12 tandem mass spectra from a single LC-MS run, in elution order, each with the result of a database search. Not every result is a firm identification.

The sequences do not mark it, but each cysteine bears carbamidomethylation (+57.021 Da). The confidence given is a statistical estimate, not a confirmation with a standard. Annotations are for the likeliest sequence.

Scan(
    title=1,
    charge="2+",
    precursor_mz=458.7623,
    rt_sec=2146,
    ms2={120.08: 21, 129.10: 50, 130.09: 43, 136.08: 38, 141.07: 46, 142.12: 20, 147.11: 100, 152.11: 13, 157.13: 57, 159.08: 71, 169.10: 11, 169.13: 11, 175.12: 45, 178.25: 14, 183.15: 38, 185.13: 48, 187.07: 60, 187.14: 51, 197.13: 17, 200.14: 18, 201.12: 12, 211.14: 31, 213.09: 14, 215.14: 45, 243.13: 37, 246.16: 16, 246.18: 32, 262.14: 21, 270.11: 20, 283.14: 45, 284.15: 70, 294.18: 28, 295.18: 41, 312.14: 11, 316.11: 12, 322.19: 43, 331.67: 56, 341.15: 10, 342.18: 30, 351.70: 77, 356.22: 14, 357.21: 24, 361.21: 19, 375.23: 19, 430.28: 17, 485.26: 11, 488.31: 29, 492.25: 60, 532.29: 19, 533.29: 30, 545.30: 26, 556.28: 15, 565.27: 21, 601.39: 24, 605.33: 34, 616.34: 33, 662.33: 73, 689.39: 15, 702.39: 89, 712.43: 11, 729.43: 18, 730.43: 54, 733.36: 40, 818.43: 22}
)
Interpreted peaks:
  147.11 y1
  702.39 y6
  351.70 y6++
  492.25 y4
  187.14 a2
  129.10 y1-H2O
  215.14 b2
  130.09 y1-NH3
  605.33 y5
  342.18 int PIM
  294.18 b3-H2O
  262.14 y2
  361.21 y3
  197.13 b2-H2O
Best hit: LTPIMVDK
Chance of being right: 99%
Competing matches: nothing close
Elemental formula: C41H73N9O12S
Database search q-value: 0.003
Order not shown by the fragments: L1-T2

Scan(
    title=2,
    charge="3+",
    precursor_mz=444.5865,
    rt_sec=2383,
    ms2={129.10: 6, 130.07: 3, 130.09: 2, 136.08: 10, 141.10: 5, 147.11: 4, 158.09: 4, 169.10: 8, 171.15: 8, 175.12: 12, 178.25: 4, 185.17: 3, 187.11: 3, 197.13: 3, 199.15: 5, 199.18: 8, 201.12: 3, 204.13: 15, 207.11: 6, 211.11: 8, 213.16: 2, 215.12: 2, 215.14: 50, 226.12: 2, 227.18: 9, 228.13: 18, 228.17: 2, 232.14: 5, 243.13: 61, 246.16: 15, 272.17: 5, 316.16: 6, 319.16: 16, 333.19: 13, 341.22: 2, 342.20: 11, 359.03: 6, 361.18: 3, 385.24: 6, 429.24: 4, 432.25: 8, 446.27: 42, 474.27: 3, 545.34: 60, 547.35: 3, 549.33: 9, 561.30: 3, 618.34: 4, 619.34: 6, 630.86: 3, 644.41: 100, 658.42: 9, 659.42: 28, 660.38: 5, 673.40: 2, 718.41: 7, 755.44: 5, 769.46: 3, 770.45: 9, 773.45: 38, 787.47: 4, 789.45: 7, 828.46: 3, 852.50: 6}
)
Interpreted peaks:
  246.16 y2
  175.12 y1
  136.08 imm(Y)
  549.33 y10++
  207.11 a2
  158.09 y1-NH3
  630.86 y11++
  828.46 y8
  474.27 y4
  361.18 y3
Best hit: AYLRPGTVLDAR
Chance of being right: 80%
Competing matches: nothing close

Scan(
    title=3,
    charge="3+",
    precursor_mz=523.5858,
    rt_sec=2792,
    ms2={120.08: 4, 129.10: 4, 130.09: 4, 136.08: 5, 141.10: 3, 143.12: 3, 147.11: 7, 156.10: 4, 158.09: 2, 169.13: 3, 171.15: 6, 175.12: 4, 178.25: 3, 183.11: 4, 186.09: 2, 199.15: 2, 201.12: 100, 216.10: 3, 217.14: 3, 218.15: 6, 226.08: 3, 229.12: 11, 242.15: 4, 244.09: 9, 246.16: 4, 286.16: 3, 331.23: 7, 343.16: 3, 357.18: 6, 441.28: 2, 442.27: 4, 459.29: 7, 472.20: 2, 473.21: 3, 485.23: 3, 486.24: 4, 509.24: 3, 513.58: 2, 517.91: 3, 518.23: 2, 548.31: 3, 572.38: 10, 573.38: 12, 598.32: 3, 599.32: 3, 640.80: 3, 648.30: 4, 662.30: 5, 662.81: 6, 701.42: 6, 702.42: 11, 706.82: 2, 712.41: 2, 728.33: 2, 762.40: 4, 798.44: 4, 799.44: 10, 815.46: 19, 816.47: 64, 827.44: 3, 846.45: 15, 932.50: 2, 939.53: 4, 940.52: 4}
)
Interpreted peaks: none
Best hit: no reliable match

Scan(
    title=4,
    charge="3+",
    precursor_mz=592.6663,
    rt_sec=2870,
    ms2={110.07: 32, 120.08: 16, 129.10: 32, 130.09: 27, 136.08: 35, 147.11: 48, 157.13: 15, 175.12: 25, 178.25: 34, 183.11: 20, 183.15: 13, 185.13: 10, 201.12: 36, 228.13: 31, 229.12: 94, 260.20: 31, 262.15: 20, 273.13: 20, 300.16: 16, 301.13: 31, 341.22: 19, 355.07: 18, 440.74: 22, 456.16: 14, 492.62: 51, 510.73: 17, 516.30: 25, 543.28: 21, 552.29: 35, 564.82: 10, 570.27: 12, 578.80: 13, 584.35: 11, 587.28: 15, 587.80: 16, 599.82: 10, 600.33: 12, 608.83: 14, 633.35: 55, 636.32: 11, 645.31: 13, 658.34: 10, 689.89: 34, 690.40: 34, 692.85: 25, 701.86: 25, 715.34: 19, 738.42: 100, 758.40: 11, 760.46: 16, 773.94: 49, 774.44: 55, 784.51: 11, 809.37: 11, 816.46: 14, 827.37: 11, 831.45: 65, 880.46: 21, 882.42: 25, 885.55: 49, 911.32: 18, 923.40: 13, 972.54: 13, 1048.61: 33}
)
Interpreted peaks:
  738.42 y13++
  229.12 b2
  831.45 y15++
  633.35 y11++
  774.44 y14++ 13C
  492.62 y13+++
  773.94 y14++
  147.11 y1
  201.12 a2
  690.40 y12++ 13C
  689.89 y12++
  129.10 y1-H2O
  110.07 imm(H)
  260.20 y2
  130.09 y1-NH3
  516.30 y14+++
  701.86 b13++
  692.85 b13-H2O++
  760.46 y7
  300.16 b3
  972.54 y9
  758.40 b14++
  658.34 b12++
  564.82 y10++
Best hit: LDAPLHRPDSVNSLLK isolated at M+1
Chance of being right: 99%
Competing matches: nothing close
Elemental formula: C78H131N23O24
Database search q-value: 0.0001
Order not shown by the fragments: P8-D9, S10-N12

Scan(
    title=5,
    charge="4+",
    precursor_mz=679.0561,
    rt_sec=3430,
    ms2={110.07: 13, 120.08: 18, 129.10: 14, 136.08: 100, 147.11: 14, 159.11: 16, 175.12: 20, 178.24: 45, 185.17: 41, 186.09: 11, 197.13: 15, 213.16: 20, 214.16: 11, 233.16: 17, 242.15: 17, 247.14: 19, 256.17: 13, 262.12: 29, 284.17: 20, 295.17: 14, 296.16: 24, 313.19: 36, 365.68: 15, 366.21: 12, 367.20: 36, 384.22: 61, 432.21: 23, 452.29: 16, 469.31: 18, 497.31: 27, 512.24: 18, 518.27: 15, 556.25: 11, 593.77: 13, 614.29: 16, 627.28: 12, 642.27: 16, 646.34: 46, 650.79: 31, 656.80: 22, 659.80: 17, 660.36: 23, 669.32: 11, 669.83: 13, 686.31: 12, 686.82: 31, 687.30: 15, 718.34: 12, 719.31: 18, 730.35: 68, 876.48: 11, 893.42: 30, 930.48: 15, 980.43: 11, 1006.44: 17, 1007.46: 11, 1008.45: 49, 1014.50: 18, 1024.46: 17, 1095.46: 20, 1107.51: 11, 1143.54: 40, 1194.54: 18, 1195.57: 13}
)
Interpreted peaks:
  136.08 imm(Y)
  730.35 y6
  1008.45 y8
  650.79 b12-H2O++
  686.82 b13-H2O++ 13C
  893.42 y7
  284.17 y2
  512.24 b10-H2O++
  120.08 imm(F)
  719.31 b7-NH3
  1194.54 y10
  1024.46 b10-NH3
  242.15 int GIA
  659.80 b12++
  365.68 y6++
  518.27 y4
  147.11 y1
  129.10 y1-H2O
  110.07 imm(H)
  593.77 b11-H2O++
  686.31 b13-H2O++
  718.34 b7-H2O
  980.43 y17-NH3++
  186.09 b2
  1107.51 y9
Best hit: QGIANHDFGTYNAESVDYPDYAHK isolated at M+1
Chance of being right: 90%
Competing matches: nothing close
Elemental formula: C120H166N32O41
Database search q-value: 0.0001
Order not shown by the fragments: Q1-G2, I3-N12, A13-E14, P19-D20, Y21-A22

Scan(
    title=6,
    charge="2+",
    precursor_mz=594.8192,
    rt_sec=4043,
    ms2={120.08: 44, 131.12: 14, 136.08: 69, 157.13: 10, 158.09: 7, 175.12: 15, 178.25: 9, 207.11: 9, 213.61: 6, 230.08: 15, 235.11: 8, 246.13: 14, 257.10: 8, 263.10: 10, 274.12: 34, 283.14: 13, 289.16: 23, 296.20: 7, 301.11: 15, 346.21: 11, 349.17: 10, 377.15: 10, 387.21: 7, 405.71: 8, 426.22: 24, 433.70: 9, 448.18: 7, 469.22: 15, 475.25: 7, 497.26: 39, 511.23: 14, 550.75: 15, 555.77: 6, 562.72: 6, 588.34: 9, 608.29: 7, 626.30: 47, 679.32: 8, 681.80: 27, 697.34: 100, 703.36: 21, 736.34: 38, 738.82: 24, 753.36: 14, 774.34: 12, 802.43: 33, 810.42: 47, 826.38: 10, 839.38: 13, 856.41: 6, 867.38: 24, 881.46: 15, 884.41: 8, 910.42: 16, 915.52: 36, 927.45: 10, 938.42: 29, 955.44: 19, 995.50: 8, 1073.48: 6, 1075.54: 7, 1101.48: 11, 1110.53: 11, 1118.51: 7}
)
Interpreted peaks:
  915.52 y9
  274.12 b2
  802.43 y8
  703.36 y7
  246.13 a2
  346.21 y4
  588.34 y6
  475.25 y5
  387.21 b3
  1075.54 y10
Best hit: LCLVDIEGAAK
Chance of being right: 99%
Competing matches: nothing close
Elemental formula: C51H89N13O17S
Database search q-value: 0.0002
Order not shown by the fragments: G8-K11

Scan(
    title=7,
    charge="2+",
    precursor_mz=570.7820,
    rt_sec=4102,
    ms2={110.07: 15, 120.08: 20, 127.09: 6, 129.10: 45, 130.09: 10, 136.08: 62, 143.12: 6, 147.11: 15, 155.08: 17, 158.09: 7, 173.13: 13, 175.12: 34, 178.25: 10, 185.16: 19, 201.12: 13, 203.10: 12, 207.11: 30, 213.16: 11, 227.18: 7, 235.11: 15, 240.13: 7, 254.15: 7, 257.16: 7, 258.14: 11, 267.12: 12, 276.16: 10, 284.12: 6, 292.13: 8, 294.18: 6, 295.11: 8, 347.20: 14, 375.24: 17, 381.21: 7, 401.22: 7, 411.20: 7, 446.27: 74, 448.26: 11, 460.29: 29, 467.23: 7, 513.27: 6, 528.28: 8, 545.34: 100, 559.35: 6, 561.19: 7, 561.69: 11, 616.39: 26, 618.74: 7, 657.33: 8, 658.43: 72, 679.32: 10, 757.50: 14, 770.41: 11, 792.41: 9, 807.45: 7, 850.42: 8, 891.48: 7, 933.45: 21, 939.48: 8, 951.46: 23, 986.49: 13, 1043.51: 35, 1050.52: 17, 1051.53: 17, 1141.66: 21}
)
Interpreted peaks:
  129.10 y1-H2O
  1043.51 y9
  120.08 imm(F)
  155.08 b2
  147.11 y1
  986.49 y8
  770.41 y6
  130.09 y1-NH3
  528.28 y4
  657.33 y5
  381.21 y3
  127.09 a2
  294.18 y2
Best hit: PGSELEFSFK
Chance of being right: 90%
Competing matches: nothing close
Elemental formula: C53H77N11O17
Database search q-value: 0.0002
Order not shown by the fragments: S3-E4

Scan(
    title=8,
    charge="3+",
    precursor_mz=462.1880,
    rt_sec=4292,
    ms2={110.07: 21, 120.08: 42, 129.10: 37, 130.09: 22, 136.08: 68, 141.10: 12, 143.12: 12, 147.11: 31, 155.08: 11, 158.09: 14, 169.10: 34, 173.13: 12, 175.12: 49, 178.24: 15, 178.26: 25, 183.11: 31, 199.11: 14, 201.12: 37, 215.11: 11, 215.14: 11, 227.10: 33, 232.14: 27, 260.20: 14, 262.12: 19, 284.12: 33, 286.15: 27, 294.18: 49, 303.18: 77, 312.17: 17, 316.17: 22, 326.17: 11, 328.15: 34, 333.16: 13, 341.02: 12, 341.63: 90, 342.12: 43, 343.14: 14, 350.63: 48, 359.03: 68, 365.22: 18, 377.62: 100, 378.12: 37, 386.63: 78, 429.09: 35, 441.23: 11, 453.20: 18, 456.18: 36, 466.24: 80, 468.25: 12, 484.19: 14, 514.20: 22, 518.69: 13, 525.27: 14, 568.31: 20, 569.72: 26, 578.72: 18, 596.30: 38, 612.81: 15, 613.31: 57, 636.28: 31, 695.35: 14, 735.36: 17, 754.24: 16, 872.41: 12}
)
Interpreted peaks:
  466.24 y4
  303.18 y3
  136.08 imm(Y)
  613.31 y5
  175.12 y1
  120.08 imm(F)
  201.12 a2
  456.18 parent-H2O+++
  232.14 y2
  569.72 y10-H2O++
  514.20 y9++
  262.12 int GGF
  578.72 y10++
  754.24 b7-H2O
  343.14 y9+++
  158.09 y1-NH3
  215.11 y2-NH3
Best hit: EVEGGFDFYAGR + a calcium ion in place of two protons (+37.947 Da) (site open)
Chance of being right: 90%
Competing matches: nothing close

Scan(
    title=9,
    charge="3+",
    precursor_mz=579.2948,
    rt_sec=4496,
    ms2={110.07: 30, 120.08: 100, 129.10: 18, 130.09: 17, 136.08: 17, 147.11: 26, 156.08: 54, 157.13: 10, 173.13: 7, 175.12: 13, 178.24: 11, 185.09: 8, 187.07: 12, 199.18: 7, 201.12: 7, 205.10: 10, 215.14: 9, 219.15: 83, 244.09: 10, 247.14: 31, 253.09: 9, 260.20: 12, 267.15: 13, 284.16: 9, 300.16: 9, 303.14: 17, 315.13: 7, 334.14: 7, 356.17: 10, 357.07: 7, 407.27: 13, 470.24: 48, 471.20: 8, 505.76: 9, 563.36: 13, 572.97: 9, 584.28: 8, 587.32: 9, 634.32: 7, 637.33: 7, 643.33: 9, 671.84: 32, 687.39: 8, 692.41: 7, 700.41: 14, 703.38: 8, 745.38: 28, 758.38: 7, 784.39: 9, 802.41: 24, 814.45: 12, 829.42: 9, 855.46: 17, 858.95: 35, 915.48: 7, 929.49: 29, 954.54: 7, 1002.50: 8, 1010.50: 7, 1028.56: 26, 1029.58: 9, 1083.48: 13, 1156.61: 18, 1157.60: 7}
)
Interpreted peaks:
  120.08 imm(F)
  219.15 a2
  671.84 y13++
  247.14 b2
  110.07 imm(H)
  929.49 y8
  745.38 y14++
  147.11 y1
  1028.56 y9
  1156.61 y11
  129.10 y1-H2O
  130.09 y1-NH3
  700.41 y6
  407.27 y3
  563.36 y5
  187.07 int GE
  814.45 y7
  260.20 y2
  205.10 int FG
  244.09 int GEG
  643.33 y12++
  334.14 int FGE
  315.13 int GEGA
  634.32 y12-H2O++
Best hit: VFFGEGAVN(+0.98)NHGVFLK
Chance of being right: 85%
Competing matches: VFFGEGAVNN(+0.98)HGVFLK (prob. 5%)
Too few site-determining ions to place the modification firmly.
Elemental formula: C82H118N20O22
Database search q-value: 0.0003
Order not shown by the fragments: V1-F2, G6-A7, G12-V13

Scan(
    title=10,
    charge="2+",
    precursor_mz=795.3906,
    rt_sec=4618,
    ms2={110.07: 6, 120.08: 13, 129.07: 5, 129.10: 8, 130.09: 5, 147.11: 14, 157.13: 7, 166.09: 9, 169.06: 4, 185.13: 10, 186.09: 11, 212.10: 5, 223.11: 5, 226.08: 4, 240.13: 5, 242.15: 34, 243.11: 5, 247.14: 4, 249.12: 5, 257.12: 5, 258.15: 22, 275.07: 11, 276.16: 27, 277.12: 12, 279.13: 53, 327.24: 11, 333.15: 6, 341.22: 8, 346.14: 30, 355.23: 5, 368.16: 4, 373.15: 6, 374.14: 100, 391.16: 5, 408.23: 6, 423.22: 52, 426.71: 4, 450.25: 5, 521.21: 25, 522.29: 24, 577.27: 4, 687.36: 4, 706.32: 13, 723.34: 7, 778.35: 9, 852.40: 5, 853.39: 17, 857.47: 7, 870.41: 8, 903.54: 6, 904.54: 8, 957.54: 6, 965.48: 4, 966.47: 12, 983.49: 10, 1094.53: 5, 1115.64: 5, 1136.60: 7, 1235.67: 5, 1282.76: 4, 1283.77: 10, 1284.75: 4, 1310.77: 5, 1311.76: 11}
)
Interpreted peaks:
  853.39 b7-NH3
  120.08 imm(F)
  706.32 b6-NH3
  966.47 b8-NH3
  983.49 b8
  166.09 y1
  870.41 b7
  723.34 b6
  333.15 y3-H2O
  110.07 imm(H)
  223.11 y2
  243.11 b2
  852.40 b7-H2O
  1094.53 b9-NH3
  577.27 b5-NH3
  965.48 b8-H2O
  226.08 b2-NH3
  426.71 b7-H2O++
Best hit: QNLTHEFIQAGQGF
Chance of being right: 90%
Competing matches: nothing close
Elemental formula: C71H104N20O22
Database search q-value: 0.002
Order not shown by the fragments: Q1-N2, L3-E6, Q9-Q12

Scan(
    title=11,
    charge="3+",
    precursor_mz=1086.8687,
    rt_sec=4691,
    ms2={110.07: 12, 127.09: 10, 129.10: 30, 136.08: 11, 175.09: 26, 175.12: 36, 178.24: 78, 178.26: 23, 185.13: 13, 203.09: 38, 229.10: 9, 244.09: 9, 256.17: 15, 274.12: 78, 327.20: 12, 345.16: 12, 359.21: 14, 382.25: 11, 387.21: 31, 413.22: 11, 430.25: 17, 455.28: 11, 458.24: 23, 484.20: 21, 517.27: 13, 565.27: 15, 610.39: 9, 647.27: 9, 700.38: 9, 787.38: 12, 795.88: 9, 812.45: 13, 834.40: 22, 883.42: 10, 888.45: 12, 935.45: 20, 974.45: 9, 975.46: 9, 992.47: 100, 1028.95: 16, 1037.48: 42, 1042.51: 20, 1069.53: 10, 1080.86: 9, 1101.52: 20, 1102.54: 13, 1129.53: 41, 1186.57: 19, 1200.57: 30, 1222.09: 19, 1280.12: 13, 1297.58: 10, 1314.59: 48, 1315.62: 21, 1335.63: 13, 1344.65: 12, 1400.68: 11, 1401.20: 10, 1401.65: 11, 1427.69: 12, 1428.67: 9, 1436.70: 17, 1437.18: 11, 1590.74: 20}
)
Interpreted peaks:
  992.47 y9
  274.12 b3
  1314.59 y12
  1037.48 y19++
  1129.53 y10
  203.09 b2
  175.12 y1
  387.21 b4
  1200.57 y11
  175.09 a2
  458.24 b5
  834.40 y7
  484.20 int PGDVD
  1101.52 y20++
  935.45 y8
  1590.74 y14
  1222.09 y23++
  1186.57 y22++
  430.25 a5
  1436.70 b15-NH3
  1028.95 y19-NH3++
  565.27 y10++
  256.17 int ALA
  359.21 a4
  185.13 int AL
  517.27 y4
  1335.63 y25-NH3++
  110.07 imm(H)
  1427.69 y13
  136.08 imm(Y)
  1400.68 y26++
  1297.58 y12-NH3
  795.88 y14++
  975.46 y9-H2O 13C
  1080.86 parent-NH3+++
  244.09 int DAG
  647.27 int PGDVDY
  700.38 b7
  974.45 y9-H2O
Best hit: AMALALEDAGLKPGDVDYINAHGTSTELNDR isolated at M+1
Chance of being right: 99%
Competing matches: nothing close
Elemental formula: C138H221N39O50S
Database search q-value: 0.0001
Order not shown by the fragments: A1-M2, L6-E7, G10-L11, P13-D17, S25-E27, L28-D30

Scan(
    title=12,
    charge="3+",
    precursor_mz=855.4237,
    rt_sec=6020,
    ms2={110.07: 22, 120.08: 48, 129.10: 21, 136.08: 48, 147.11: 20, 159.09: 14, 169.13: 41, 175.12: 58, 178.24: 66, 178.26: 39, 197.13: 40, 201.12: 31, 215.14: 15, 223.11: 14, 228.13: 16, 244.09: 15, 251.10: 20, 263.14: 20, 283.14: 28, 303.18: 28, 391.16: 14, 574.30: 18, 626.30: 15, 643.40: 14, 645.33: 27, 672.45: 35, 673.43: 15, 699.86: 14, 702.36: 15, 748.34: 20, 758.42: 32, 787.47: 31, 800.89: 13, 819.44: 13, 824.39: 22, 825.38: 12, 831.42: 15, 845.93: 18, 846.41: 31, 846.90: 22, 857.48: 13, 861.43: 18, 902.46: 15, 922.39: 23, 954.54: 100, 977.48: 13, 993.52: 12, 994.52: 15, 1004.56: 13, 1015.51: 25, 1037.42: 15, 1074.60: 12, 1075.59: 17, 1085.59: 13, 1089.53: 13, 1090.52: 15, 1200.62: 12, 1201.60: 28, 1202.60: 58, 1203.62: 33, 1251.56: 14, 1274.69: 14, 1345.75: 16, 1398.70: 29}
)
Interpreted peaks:
  954.54 y9
  175.12 y1
  120.08 imm(F)
  758.42 y7
  201.12 a2
  645.33 y6
  1015.51 b20-H2O++
  110.07 imm(H)
  574.30 y5
  1090.52 b11 13C
  391.16 int FQD
  857.48 y8
  1085.59 y10
  1089.53 b11
  1200.62 y11
Best hit: DIPGHN(+0.98)GQGVLFQDMPVLAGNEVR
Chance of being right: 85%
Competing matches: nothing close
Elemental formula: C111H174N32O36S
Order not shown by the fragments: D1-L11, F12-Q13, G20-V23

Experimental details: Species: Moorella thermoacetica ATCC 39073. Recorded for this sample: strain: ATCC 39073. Proteins were cut into peptides with trypsin. Peptides were fragmented with HCD and the spectra were recorded on Orbitrap Fusion Lumos.